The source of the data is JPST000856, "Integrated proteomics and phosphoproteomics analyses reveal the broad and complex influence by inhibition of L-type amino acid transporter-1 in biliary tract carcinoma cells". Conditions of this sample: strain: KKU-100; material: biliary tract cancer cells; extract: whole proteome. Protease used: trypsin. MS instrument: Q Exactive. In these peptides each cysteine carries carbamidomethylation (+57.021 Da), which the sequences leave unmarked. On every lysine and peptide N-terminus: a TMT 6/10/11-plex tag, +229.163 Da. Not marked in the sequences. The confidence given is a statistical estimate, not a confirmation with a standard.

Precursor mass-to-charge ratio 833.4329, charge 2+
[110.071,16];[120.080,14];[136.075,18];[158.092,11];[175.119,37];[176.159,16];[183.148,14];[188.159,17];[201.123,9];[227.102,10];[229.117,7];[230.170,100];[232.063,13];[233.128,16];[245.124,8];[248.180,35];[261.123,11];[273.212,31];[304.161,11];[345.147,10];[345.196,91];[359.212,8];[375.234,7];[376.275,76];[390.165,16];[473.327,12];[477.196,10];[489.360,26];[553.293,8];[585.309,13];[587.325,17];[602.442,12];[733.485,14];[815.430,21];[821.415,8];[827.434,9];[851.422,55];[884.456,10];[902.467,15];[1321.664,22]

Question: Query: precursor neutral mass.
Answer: The m/z less the proton mass (1.00728), all multiplied by 2, is 1664.851 Da.

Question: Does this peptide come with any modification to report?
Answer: Yes. Modification list: deamidation on N1.

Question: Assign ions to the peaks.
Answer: 175.119 -> y1; 375.234 -> y3; 851.422 -> y7; 1321.664 -> y11; 345.196 -> b1; 587.325 -> b3; 815.430 -> b5; 902.467 -> b6; 158.092 -> y1-17; 245.124 -> y2-17; 884.456 -> b6-18; 390.165 -> internal PYE; 477.196 -> internal SPYE; 136.075 -> Y immonium; 230.170 -> tag ion

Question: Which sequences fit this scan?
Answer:
#1 N(deam)IEIDSPYEISR: 0.99

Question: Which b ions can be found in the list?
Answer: b1, b3, b5 and b6.

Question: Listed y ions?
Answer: y1, y3, y7 and y11.